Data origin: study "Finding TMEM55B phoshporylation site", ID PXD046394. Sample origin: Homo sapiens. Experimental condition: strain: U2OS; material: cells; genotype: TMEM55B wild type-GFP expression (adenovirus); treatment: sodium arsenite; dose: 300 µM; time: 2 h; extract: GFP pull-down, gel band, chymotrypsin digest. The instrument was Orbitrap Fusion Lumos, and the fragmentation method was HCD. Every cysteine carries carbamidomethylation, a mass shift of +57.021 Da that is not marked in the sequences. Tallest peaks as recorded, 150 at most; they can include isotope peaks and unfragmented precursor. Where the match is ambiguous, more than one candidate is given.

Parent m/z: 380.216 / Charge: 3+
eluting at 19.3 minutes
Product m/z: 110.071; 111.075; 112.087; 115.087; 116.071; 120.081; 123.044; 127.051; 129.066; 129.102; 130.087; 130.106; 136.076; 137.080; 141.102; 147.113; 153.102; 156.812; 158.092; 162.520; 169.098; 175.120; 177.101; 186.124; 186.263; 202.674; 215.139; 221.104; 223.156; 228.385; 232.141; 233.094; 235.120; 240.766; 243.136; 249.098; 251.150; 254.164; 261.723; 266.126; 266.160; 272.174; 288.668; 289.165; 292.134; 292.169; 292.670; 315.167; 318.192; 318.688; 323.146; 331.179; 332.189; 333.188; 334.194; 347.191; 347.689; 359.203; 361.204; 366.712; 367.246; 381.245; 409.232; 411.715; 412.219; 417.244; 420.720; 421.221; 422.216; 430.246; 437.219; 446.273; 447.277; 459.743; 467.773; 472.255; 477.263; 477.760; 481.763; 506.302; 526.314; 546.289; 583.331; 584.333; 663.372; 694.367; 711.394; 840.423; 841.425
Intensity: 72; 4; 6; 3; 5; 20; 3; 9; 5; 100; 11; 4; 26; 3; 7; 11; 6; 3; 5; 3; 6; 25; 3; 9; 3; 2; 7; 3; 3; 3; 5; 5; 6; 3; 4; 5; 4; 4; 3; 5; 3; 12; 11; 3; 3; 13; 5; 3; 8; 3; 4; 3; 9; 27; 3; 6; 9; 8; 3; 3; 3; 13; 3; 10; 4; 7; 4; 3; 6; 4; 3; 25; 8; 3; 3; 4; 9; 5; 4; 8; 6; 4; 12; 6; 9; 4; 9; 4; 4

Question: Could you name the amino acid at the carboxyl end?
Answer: It is arginine (R).

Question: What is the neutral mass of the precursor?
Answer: (m/z − 1.00728) × 3 = 1137.626 Da.

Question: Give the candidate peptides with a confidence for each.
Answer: GKLEQHLTGR [99%]

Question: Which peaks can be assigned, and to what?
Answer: 175.120 = y1, 232.141 = y2, 333.188 = y3, 446.273 = y4, 583.331 = y5, 292.169 = y5^2+, 711.394 = y6, 420.720 = y7^2+, 477.263 = y8^2+, 186.124 = b2, 347.191 = b6^2+, 158.092 = y1-17, 694.367 = y6-17, 347.689 = y6-17^2+, 411.715 = y7-18^2+, 169.098 = b2-17, 141.102 = b3-18^2+, 110.071 = H immonium, 112.087 = R-17 immonium, 111.075 = H immonium 13C, 292.670 = y5^2+ 13C, 334.194 = y3 13C, 412.219 = y7-18^2+ 13C, 421.221 = y7^2+ 13C, 447.277 = y4 13C, 477.760 = y8^2+ 13C, 584.333 = y5 13C